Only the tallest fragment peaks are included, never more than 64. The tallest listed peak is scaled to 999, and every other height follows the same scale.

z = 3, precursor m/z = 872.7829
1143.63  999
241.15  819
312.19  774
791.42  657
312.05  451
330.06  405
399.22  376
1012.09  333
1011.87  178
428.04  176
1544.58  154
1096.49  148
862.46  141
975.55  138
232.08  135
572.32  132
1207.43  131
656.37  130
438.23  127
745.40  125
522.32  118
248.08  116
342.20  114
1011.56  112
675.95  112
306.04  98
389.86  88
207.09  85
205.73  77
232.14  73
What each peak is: b2 at 241.15; b3 at 312.19; b4 at 399.22; b5-H2O at 438.23; y4 at 522.32; y11²⁺ at 572.32; y7 at 791.42; y8 at 862.46; y9 at 975.55; y11 at 1143.63
What it could be:
#1 [Formyl]-VLASGSSADGDVALTTPALAPGDYVLK | 0.40
Observed mass: 2615.327 Da

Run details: The sample was sourced from Caulobacter vibrioides NA1000. The study examines three hipBA toxin-antitoxin modules in Caulobacter crescentus and their role in antibiotic persistence and phosphorylation of aminoacyl-tRNA synthetases. These runs are an initial phosphoproteome of unstressed wild-type NA1000 in exponential growth, analysed as strong cation exchange fractions enriched for phosphopeptides. Experimental condition: strain: NA1000; material: cells; genotype: wild type; time: exponential phase; medium: PYE; extract: SCX fraction, IMAC phosphopeptide enrichment. Proteins were digested with trypsin. MS instrument: Q Exactive | fragmentation: HCD.